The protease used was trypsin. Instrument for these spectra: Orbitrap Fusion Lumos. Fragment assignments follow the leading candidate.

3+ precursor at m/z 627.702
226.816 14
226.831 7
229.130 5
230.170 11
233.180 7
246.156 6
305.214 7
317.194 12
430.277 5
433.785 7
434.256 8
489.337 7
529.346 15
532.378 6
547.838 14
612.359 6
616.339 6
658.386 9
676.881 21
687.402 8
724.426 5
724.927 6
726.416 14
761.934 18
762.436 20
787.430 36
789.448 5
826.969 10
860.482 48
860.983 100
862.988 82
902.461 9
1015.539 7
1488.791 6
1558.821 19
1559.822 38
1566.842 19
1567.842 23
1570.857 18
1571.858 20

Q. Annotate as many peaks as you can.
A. y_2 246.156; y_4 430.277; y_5 529.346; y_6 658.386; y_7 787.430; y_8 902.461; y_9 1015.539; y_10++ 724.426; b_1 434.256; b_2++ 433.785; b_4++ 547.838; b_5++ 612.359; b_6++ 676.881; b_7++ 726.416; b_8++ 761.934; y_2-NH3 229.130; intact tag 305.214; y_10++ M+1 724.927; b_8++ M+1 762.436

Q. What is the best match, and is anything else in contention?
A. (+304.21)-EK(+304.21)IDEEVALAR
Assignment confidence: 99%